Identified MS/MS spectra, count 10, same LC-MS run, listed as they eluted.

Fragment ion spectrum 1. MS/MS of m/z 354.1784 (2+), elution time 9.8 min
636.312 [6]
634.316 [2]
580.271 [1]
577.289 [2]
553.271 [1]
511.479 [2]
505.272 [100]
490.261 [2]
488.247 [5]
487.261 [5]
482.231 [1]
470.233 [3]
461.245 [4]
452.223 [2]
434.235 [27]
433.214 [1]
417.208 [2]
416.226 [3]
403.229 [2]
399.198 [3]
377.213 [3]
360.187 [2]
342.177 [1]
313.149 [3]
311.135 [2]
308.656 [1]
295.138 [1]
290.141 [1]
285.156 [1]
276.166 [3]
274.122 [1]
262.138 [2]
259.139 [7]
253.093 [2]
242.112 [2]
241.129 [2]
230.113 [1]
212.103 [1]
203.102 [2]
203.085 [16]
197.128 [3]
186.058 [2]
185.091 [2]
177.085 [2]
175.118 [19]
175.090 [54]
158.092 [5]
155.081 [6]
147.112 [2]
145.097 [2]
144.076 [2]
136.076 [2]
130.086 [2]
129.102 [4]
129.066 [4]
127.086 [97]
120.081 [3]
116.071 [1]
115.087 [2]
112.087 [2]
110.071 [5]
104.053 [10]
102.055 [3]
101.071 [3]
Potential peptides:
  AMAGTTR (firm, 99%)
Ions assigned:
y1: 175.118
y2: 276.166
y3: 377.213
y4: 434.235
y5: 505.272
y6: 636.312
b2: 203.085
b3: 274.122
y1-NH3: 158.092
y2-NH3: 259.139
y3-NH3: 360.187
y4-H2O: 416.226
y4-NH3: 417.208
y5-H2O: 487.261
y5-NH3: 488.247
a2: 175.090
internal-AG-CO: 101.071
internal-AG: 129.066
internal-TT-H2O: 185.091
internal-TT: 203.102
internal-AGT-H2O: 212.103
internal-AGT: 230.113
imm(M): 104.053
imm(R-NH3): 112.087

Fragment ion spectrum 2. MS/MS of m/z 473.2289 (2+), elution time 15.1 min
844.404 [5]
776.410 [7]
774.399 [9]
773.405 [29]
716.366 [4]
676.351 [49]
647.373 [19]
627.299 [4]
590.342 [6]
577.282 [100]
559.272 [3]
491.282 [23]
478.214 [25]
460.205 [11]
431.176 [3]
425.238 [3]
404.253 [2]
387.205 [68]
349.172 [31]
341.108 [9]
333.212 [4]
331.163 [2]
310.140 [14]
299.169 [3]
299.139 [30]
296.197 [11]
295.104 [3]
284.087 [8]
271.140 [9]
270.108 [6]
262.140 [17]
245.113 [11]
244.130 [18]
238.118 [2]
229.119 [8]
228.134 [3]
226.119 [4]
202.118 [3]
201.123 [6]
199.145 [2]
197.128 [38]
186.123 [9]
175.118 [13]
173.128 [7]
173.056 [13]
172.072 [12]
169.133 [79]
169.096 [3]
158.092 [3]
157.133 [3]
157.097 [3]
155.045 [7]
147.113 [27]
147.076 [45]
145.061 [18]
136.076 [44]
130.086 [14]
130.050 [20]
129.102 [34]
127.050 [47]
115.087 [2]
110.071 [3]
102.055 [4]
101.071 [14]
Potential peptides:
  GDPVVESDK (firm, 99%)
Ions assigned:
y1: 147.113
y2: 262.140
y3: 349.172
y4: 478.214
y5: 577.282
y6: 676.351
y7: 773.405
y7++: 387.205
b2: 173.056
b3: 270.108
y1-H2O: 129.102
y1-NH3: 130.086
y2-H2O: 244.130
y2-NH3: 245.113
y3-H2O: 331.163
y4-H2O: 460.205
y5-H2O: 559.272
b2-H2O: 155.045
a2: 145.061
internal-PV-CO: 169.133
internal-PV: 197.128
internal-VV: 199.145
internal-VE-CO: 201.123
internal-VE: 229.119
internal-PVV: 296.197
internal-PVVE: 425.238
internal-VESD: 431.176
internal-PVVESD: 627.299
imm(E): 102.055

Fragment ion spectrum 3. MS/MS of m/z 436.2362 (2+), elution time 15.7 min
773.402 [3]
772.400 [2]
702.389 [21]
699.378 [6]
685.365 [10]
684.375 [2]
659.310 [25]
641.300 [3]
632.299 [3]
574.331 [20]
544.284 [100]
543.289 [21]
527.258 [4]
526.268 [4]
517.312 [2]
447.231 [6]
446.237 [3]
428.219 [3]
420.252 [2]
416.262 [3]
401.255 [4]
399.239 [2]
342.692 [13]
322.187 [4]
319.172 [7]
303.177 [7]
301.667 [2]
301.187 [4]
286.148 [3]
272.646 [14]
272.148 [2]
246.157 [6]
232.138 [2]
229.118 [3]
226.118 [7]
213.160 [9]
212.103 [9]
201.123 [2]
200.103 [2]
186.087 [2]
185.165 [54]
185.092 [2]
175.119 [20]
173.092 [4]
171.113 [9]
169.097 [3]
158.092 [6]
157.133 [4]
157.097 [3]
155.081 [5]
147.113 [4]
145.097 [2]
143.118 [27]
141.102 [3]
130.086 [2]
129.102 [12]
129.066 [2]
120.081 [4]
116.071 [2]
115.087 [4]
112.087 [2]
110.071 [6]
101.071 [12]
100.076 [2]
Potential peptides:
  VIDPQSGR (firm, 99%)
Ions assigned:
y1: 175.119
y2: 232.138
y3: 319.172
y4: 447.231
y5: 544.284
y5++: 272.646
y6: 659.310
y7: 772.400
b2: 213.160
y1-NH3: 158.092
y5-H2O: 526.268
y5-NH3: 527.258
y6-H2O: 641.300
a2: 185.165
internal-ID-CO: 201.123
internal-PQ: 226.118
internal-ID: 229.118
imm(Q): 101.071
imm(R-NH3): 112.087

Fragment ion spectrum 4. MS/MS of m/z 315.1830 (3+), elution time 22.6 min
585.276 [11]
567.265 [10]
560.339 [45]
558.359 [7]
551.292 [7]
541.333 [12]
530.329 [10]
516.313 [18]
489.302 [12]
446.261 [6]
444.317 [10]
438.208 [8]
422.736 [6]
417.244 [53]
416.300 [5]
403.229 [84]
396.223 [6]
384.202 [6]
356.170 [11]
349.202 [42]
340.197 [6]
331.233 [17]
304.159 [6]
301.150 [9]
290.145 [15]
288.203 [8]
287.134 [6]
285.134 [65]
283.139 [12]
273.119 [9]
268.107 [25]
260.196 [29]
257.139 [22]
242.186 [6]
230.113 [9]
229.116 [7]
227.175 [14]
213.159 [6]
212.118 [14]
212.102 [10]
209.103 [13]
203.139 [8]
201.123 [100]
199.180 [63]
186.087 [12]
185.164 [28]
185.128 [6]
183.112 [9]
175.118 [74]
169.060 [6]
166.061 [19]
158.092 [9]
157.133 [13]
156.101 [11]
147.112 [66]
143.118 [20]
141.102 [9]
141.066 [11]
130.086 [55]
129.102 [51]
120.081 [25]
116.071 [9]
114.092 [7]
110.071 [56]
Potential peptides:
  VFHAGTALK (firm, 99%)
Ions assigned:
y1: 147.112
y2: 260.196
y3: 331.233
y5: 489.302
y6: 560.339
y7++: 349.202
y8++: 422.736
b3: 384.202
y1-H2O: 129.102
y1-NH3: 130.086
y2-H2O: 242.186
y7-H2O++: 340.197
internal-AGT-H2O: 212.102
internal-AGT: 230.113
internal-AGTA: 301.150
internal-FHA: 356.170
imm(H): 110.071
imm(F): 120.081

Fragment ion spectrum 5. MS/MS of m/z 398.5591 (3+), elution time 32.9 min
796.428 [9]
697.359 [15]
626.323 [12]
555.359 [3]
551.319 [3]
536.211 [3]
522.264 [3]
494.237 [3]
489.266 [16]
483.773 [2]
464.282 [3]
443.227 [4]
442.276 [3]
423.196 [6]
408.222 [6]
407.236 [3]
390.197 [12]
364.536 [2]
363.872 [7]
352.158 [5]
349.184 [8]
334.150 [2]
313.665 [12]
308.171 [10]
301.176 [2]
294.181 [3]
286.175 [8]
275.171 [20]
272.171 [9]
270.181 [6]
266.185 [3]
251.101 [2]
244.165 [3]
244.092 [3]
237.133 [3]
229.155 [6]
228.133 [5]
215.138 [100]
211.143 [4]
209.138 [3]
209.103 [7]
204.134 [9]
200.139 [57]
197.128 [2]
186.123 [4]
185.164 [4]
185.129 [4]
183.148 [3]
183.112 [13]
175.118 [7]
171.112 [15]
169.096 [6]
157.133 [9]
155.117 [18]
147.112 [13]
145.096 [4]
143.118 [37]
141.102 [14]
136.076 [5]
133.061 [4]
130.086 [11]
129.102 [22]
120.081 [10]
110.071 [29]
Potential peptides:
  NIGIVAHVDAGK (firm, 99%)
Ions assigned:
y1: 147.112
y2: 204.134
y3: 275.171
y4: 390.197
y5: 489.266
y6: 626.323
y6++: 313.665
y7: 697.359
y7++: 349.184
y8: 796.428
y10++: 483.773
b2: 228.133
y1-H2O: 129.102
y1-NH3: 130.086
y2-H2O: 186.123
b6-NH3: 551.319
a2: 200.139
internal-DAG: 244.092
internal-GIV: 270.181
internal-VAH: 308.171
internal-HVD: 352.158
internal-VAHV: 407.236
internal-AHVD: 423.196
imm(H): 110.071

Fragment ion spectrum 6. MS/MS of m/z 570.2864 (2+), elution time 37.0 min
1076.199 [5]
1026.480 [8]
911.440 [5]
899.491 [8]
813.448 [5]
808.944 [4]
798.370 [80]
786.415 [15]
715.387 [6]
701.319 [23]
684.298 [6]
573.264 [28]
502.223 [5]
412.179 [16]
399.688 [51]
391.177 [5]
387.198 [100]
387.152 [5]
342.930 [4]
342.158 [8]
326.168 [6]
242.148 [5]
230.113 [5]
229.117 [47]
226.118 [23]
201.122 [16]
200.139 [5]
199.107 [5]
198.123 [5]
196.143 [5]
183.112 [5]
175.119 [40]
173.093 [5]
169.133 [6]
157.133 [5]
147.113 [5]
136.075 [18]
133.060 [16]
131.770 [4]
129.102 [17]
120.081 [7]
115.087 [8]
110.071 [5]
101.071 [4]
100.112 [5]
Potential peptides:
  IDLPQADPDR (firm, 99%)
Ions assigned:
y1: 175.119
y3: 387.198
y4: 502.223
y5: 573.264
y6: 701.319
y7: 798.370
y7++: 399.688
y9: 1026.480
b2: 229.117
y6-NH3: 684.298
y6-H2O++: 342.158
y7-NH3++: 391.177
a2: 201.122
internal-PQ-CO: 198.123
internal-PQ: 226.118
internal-DLP: 326.168
internal-PQAD: 412.179
imm(Q): 101.071

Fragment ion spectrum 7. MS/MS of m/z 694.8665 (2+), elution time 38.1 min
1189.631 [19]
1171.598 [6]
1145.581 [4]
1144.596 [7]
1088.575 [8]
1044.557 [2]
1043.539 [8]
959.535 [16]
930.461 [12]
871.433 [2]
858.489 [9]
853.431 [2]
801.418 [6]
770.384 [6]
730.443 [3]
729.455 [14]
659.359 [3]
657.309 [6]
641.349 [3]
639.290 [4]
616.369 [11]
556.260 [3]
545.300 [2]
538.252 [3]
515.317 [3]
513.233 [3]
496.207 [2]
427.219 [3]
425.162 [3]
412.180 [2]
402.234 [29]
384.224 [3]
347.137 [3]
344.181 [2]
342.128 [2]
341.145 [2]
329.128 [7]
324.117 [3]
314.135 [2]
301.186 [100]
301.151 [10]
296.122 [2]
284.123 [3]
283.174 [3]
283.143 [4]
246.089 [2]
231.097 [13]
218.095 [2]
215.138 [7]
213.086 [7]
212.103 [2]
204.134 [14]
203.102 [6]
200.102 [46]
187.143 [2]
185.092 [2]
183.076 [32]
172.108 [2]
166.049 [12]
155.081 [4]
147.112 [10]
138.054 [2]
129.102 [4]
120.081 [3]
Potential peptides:
  AQTETELTLTPGK (firm, 99%)
Ions assigned:
y1: 147.112
y2: 204.134
y3: 301.186
y4: 402.234
y5: 515.317
y6: 616.369
y7: 729.455
y8: 858.489
y9: 959.535
y10: 1088.575
y11: 1189.631
b2: 200.102
b3: 301.151
y1-H2O: 129.102
y3-H2O: 283.174
y4-H2O: 384.224
y11-H2O: 1171.598
b2-NH3: 183.076
b3-H2O: 283.143
b3-NH3: 284.123
b4-H2O: 412.180
b5-H2O: 513.233
a2: 172.108
internal-PG: 155.081
internal-LT-CO: 187.143
internal-TE-CO: 203.102
internal-TE-H2O: 213.086
internal-LT: 215.138
internal-TE: 231.097
internal-TEL: 344.181
Probable co-eluting peptide: NMTIEQQAAEVR/2 at m/z 695.34, with b2 246.089, b3 347.137, y5 545.300, y7 801.418, y8 930.461, y9 1043.539, y10 1144.596

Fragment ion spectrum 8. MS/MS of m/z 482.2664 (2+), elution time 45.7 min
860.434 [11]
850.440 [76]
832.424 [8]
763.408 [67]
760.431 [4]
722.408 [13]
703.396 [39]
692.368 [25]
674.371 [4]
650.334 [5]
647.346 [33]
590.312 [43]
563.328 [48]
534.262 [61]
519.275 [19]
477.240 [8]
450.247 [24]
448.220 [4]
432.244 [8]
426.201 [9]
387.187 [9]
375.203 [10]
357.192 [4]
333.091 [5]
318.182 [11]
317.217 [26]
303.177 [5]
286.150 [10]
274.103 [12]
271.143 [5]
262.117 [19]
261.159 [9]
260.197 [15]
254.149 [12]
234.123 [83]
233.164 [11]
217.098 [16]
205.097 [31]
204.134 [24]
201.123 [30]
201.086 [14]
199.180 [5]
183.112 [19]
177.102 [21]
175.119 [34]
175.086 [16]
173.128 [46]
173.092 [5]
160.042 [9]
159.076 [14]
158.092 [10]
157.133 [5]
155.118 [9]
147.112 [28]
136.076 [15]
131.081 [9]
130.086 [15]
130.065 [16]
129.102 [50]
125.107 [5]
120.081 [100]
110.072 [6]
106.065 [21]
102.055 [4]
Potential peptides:
  LSAELFQR (firm, 99%)
Ions assigned:
y1: 175.119
y2: 303.177
y3: 450.247
y4: 563.328
y5: 692.368
y6: 763.408
y7: 850.440
b2: 201.123
y1-NH3: 158.092
y2-NH3: 286.150
y7-H2O: 832.424
b2-H2O: 183.112
b3-H2O: 254.149
a2: 173.128
imm(E): 102.055
imm(F): 120.081
Probable co-eluting peptide: NFLASDLGK/2 at m/z 482.76, with y1 147.112, y2 204.134, b2 262.117, y3 317.217, b3 375.203, y4 432.244, y5 519.275, y6 590.312, y7 703.396

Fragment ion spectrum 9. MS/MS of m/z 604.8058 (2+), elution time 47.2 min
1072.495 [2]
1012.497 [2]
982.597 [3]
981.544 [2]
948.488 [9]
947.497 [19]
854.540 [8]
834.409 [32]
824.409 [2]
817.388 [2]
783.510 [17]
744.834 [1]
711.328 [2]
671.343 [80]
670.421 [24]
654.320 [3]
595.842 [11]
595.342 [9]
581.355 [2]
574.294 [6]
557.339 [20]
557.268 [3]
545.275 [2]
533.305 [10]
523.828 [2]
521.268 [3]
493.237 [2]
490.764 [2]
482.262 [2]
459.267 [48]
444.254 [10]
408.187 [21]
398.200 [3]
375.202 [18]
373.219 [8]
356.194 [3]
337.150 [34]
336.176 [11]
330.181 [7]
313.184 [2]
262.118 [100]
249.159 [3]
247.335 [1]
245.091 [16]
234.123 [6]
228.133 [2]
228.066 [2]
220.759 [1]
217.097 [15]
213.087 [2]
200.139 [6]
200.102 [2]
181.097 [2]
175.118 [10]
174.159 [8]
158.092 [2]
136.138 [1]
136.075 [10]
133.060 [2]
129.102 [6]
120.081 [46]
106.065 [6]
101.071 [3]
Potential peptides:
  FNIYPDGGVAR (firm, 99%)
Ions assigned:
y1: 175.118
y5: 459.267
y6: 574.294
y7: 671.343
y7++: 336.176
y8: 834.409
y9: 947.497
b2: 262.118
b3: 375.202
y1-NH3: 158.092
y6-NH3: 557.268
y7-NH3: 654.320
y8-NH3: 817.388
b2-NH3: 245.091
a2: 234.123
internal-NI-CO: 200.139
internal-PD: 213.087
internal-NI: 228.133
imm(F): 120.081
imm(Y): 136.075

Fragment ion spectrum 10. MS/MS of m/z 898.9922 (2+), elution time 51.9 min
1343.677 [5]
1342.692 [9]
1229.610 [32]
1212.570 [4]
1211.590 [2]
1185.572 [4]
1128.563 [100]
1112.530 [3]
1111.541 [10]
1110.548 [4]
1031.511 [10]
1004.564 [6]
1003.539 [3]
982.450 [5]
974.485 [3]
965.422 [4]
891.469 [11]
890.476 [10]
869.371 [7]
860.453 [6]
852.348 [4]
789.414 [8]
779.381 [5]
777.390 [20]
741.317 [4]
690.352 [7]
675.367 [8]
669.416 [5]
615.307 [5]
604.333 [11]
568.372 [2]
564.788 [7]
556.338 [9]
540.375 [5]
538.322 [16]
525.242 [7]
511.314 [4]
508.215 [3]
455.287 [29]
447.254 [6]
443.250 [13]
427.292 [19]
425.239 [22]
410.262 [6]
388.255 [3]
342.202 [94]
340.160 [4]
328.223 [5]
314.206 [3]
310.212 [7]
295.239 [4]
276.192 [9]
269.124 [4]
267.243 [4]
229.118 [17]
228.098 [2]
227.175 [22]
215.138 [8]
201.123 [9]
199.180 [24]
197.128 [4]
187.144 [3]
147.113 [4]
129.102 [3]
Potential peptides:
  LIDLLTPGNANASEQLK (firm, 99%)
Ions assigned:
y1: 147.113
y3: 388.255
y5: 604.333
y6: 675.367
y7: 789.414
y8: 860.453
y9: 974.485
y10: 1031.511
y11: 1128.563
y11++: 564.788
y12: 1229.610
y12++: 615.307
y13: 1342.692
b2: 227.175
b3: 342.202
b4: 455.287
b5: 568.372
b6: 669.416
y1-H2O: 129.102
y11-H2O: 1110.548
y11-NH3: 1111.541
y12-H2O: 1211.590
y12-NH3: 1212.570
y15-NH3++: 777.390
a2: 199.180
a3: 314.206
a4: 427.292
a5: 540.375
precursor-NH3++: 890.476
internal-LT-CO: 187.144
internal-LT-H2O: 197.128
internal-ID-CO: 201.123
internal-LT: 215.138
internal-ID: 229.118
internal-PGN: 269.124
internal-LLT-H2O: 310.212
internal-LLT: 328.223
internal-PGNA: 340.160
internal-DLLT: 443.250
internal-PGNANA: 525.242

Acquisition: Peptides were produced with trypsin as the protease. The mass spectrometer was Q Exactive.